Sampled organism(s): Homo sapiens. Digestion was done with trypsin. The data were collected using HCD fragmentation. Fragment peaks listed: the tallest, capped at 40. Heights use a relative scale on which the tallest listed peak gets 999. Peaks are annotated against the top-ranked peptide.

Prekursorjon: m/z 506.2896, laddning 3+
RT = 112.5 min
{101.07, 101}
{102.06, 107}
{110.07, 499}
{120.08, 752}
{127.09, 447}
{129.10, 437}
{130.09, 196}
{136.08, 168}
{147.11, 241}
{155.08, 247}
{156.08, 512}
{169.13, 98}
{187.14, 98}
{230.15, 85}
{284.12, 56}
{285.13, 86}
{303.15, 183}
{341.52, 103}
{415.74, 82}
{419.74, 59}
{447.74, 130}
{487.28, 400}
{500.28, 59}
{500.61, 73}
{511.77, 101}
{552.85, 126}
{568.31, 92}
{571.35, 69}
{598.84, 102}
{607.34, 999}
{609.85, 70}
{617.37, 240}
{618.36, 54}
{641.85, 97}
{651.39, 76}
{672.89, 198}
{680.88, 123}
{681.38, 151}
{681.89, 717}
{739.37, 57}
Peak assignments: {"y1": 147.11, "y5": 651.39, "y9^2+": 552.85, "y10^2+": 617.37, "y11^2+": 681.89, "y12^3+": 487.28, "b2": 155.08, "b3": 284.12, "y1-H2O": 129.10, "y1-NH3": 130.09, "y11-H2O^2+": 672.89, "a2": 127.09, "prec-H2O^3+": 500.28, "prec-NH3^3+": 500.61, "internal TK": 230.15, "Imm-Q": 101.07, "Imm-E": 102.06, "Imm-F": 120.08}
Assignment: GPEELRALFQTKK, probability 0.90
PTMs: none | Formula: C68H113N19O20 | Calculated mass: 1515.8409 Da | Precursor error: +4.0 ppm | Species: Homo sapiens | Residues the ladder does not order: L5-L8, F9-K12